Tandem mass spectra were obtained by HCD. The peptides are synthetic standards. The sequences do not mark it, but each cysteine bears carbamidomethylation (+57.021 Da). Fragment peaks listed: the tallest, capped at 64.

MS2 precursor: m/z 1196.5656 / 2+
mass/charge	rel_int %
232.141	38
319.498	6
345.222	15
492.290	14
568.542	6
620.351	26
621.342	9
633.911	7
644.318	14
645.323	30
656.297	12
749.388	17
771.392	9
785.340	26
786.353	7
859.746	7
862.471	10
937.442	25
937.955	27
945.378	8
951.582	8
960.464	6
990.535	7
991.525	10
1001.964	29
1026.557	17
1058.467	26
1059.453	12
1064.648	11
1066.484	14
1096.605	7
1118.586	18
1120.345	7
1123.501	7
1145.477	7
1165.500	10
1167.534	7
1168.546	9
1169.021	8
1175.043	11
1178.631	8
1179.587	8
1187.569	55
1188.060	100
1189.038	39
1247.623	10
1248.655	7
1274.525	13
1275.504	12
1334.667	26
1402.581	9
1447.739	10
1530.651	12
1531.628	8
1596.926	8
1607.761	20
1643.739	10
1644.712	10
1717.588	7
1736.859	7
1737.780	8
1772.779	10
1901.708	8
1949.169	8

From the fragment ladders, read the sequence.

In neutral form, the 2+ precursor at m/z 1196.5656 has a mass of 2391.117 Da.

Start at 19.018 (water plus a proton) and follow the y series from the C-terminus:
y2 232.141: +213.123 = a gap that may be G + R, or N + V (this step gives no order)
y3 345.222: +113.081 = L/I
y4 492.290: +147.068 = F
y5 620.351: +128.061 = Q
y6 749.388: +129.037 = E
y7 862.471: +113.083 = L/I
y8 990.535: +128.064 = Q
y9 1118.586: +128.051 = Q
y10 1247.623: +129.037 = E
y11 1334.667: +87.044 = S
y12 1447.739: +113.072 = L/I
y13 1607.761: +160.022 = C(+57.02)
Delta (MH+ - last y): 784.36 = a gap, not read here

b ions: N-terminus first, starting mass one proton (1.007):
b? 656.297: +655.290 = a gap, not read here
b? 785.340: +129.043 = E
b? 945.378: +160.038 = C(+57.02)
b? 1058.467: +113.089 = L/I
b? 1274.525: +216.058 = a gap that may be D + T, or E + S (this step gives no order)
b? 1402.581: +128.056 = Q
b? 1530.651: +128.070 = Q
b? 1643.739: +113.088 = L/I
b? 1772.779: +129.040 = E

These steps get as far as <gap 655.290>ECLSEQQLEQFL<gap 213.123>, leaving the gaps open. Read L as L or I.

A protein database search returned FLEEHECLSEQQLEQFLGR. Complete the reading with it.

FLEEH weighs 655.297, for the gap of 655.290.
GR weighs 213.123, for the gap of 213.123.
Calculated mass 2391.117 Da; observed 2391.117 Da.

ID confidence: confident, 99%
Assigned peaks:
- 1188.06: precursor-NH3++
- 1187.57: precursor-H2O++
- 232.14: y2
- 1001.96: y16++
- 620.35: y5
- 785.34: b6
- 1058.47: b8
- 1334.67: y11
- 937.44: y15++
- 1607.76: y13
- 1118.59: y9
- 749.39: y6
- 345.22: y3
- 1066.48: y17++
- 492.29: y4
- 1274.53: b10
- 656.30: b5
- 1530.65: b12
- 862.47: y7
- 1247.62: y10
- 1772.78: b14
- 1643.74: b13
- 1447.74: y12
- 1402.58: b11
- 945.38: b7
- 1736.86: y14
- 990.54: y8
- 1145.48: b9